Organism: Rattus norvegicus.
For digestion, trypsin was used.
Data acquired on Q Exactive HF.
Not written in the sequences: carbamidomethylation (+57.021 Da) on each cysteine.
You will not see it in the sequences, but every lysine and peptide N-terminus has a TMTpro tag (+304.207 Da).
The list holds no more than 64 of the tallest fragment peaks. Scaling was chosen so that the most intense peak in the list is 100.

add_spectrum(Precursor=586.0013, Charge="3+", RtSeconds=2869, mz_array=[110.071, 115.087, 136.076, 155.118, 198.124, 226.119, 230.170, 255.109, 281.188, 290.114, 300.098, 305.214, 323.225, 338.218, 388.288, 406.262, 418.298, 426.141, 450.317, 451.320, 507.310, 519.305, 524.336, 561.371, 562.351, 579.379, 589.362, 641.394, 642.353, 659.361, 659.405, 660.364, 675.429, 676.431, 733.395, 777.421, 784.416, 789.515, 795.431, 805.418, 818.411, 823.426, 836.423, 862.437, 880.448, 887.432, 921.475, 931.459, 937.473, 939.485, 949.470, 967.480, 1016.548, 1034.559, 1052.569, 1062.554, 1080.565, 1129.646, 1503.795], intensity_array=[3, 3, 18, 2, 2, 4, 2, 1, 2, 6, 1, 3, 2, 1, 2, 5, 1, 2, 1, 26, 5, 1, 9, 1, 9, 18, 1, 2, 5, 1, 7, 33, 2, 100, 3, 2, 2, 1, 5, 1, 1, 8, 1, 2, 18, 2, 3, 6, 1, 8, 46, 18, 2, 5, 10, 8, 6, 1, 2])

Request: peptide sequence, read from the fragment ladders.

The precursor m/z of 586.0013 at charge 3+ translates to a neutral mass of 1754.982 Da.

y series, C-terminal residue first, counted from water plus a proton (19.018):
y1 451.320: +432.302 = K(+304.21)
y2 579.379: +128.059 = Q
y3 676.431: +97.052 = P
y4 789.515: +113.084 = L/I
From the last y ion up to MH+: 966.47 = a gap, not read here

b ladder (N-terminus first), start = proton (1.007):
b1 406.262: +405.255 = T with the terminal +304.21
b2 507.310: +101.048 = T
b3 660.364: +153.054 = H(+15.99)
b4 823.426: +163.062 = Y
b5 880.448: +57.022 = G
b6 967.480: +87.032 = S
b7 1080.565: +113.085 = L/I
Last b ion to whole peptide (MH+, less water): 657.41 = a gap, not read here

The matched peptide reads TTH[Oxidation]YGSLPQK and has a calculated mass of 1754.981 Da. The mass differences alone cannot distinguish L from I.

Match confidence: 0.90
What each peak is: 110.07 -> imm(H), 136.08 -> imm(Y), 198.12 -> PQ-CO internal, 226.12 -> PQ internal, 255.11 -> TH[Oxidation] internal, 305.21 -> cleaved tag, 406.26 -> b1+, 451.32 -> y1+, 507.31 -> b2+, 561.37 -> y2-H2O+, 562.35 -> y2-NH3+, 579.38 -> y2+, 642.35 -> b3-H2O+, 659.41 -> y3-NH3+, 660.36 -> b3+, 676.43 -> y3+, 789.52 -> y4+, 795.43 -> a4+, 805.42 -> b4-H2O+, 823.43 -> b4+, 862.44 -> b5-H2O+, 880.45 -> b5+, 939.49 -> a6+, 949.47 -> b6-H2O+, 967.48 -> b6+, 1052.57 -> a7+, 1062.55 -> b7-H2O+, 1080.57 -> b7+